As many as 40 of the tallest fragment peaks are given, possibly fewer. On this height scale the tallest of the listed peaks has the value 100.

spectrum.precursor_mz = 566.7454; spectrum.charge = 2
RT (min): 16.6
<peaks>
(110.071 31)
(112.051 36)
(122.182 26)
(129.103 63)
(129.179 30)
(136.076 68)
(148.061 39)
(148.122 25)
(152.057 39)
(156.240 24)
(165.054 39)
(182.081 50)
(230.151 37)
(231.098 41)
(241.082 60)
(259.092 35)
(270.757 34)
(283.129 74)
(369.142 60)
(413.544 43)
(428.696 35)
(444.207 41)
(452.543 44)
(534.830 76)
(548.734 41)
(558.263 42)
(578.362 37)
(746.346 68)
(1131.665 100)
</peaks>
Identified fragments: {"Imm-Y": 136.076, "y1": 182.081, "a2": 231.098, "b2-18": 241.082, "b2": 259.092, "y2": 283.129, "b3-18": 369.142, "y7-18(2+)": 428.696, "y4": 558.263, "y6": 746.346}
Ranked matches:
- EEQSTKM(+15.99)TY	confident, 99%
Calculated monoisotopic mass: 1131.4754 Da | Share of listed intensity explained: 40% | Cleavages seen: 5 of 8 | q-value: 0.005 | Observed mass: 1131.476 Da | Order not fixed by the main ion series: S4-T5, K6-M7

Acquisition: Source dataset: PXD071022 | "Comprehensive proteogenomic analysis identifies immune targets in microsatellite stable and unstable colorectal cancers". The sample originates from Homo sapiens. Experimental condition: material: primary tumor tissue (sigmoid colon); clinical group: colon adenocarcinoma; extract: HLA class I peptides (W6/32 immunoprecipitation). No protease was used to prepare these peptides. The spectra were recorded on Orbitrap Ascend.